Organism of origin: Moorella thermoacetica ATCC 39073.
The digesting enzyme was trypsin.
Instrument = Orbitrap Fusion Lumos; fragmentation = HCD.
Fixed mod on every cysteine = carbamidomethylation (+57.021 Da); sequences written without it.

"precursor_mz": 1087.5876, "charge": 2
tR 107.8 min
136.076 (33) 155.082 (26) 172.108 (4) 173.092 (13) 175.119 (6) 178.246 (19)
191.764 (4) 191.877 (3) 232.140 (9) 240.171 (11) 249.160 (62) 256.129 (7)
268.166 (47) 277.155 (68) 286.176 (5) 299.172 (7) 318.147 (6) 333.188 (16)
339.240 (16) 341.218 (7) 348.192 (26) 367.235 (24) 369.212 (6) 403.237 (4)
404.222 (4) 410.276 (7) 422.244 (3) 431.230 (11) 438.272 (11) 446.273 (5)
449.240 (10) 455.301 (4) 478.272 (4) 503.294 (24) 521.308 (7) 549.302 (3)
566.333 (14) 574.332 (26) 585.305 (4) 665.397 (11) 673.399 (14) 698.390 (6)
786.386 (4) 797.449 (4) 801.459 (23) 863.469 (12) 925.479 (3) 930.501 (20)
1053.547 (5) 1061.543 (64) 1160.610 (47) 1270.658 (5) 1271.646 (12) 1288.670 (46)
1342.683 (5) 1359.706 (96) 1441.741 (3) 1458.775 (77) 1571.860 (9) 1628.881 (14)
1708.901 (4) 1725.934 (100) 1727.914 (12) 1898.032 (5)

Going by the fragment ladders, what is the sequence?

The precursor has m/z 1087.5876 and charge 2+, which gives a neutral mass of 2173.161 Da.

y series, reading in from the C-terminus, initial value water plus a proton (19.018):
y1 175.119: +156.101 = R
y2 232.140: +57.021 = G
y3 333.188: +101.048 = T
y4 446.273: +113.085 = L/I
y5 503.294: +57.021 = G
y6 574.332: +71.038 = A
y7 673.399: +99.067 = V
y8 801.459: +128.060 = Q
y9 930.501: +129.042 = E
y10 1061.543: +131.042 = M
y11 1160.610: +99.067 = V
y12 1288.670: +128.060 = Q
y13 1359.706: +71.036 = A
y14 1458.775: +99.069 = V
y15 1571.860: +113.085 = L/I
y16 1628.881: +57.021 = G
y17 1725.934: +97.053 = P
y19 1898.032: +172.098 = a mass that would fit A + T
MH+ minus the last y ion: 276.14 = a mass that would fit L/I + Y

From a start of one proton (1.007), the b ions read from the N-terminal end:
b2 277.155: +276.148 = a mass that would fit L/I + Y
b3 348.192: +71.037 = A
b4 449.240: +101.048 = T

Together the steps give [276.148]ATPGLVAQVMEQVAGLTGR, with each open stretch written as its mass. Leu and Ile weigh the same, so both are written L.

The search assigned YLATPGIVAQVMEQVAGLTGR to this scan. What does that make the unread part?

276.148 Da is YL, whose residues add up to 276.147.
The whole peptide comes to 2173.157 Da, against 2173.161 measured.

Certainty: 0.99
Fragment annotation:
y1	175.119
y2	232.140
y3	333.188
y4	446.273
y5	503.294
y6	574.332
y7	673.399
y8	801.459
y9	930.501
y10	1061.543
y11	1160.610
y12	1288.670
y13	1359.706
y14	1458.775
y15	1571.860
y16	1628.881
y17	1725.934
y17++	863.469
y19	1898.032
b2	277.155
b3	348.192
b4	449.240
y12-H2O	1270.658
y12-NH3	1271.646
y13-NH3	1342.683
y14-NH3	1441.741
y17-NH3	1708.901
b4-H2O	431.230
b6-H2O	585.305
b7-H2O	698.390
b8-H2O	797.449
a2	249.160
int(PG)	155.082
int(AT)	173.092
int(TPG)	256.129
int(PGI)	268.166
int(LAT)	286.176
int(VAQ)	299.172
int(GIVA)	341.218
int(PGIV)	367.235
int(TPGI)	369.212
int(PGIVA)	438.272
int(PGIVAQ)	566.333
imm Y	136.076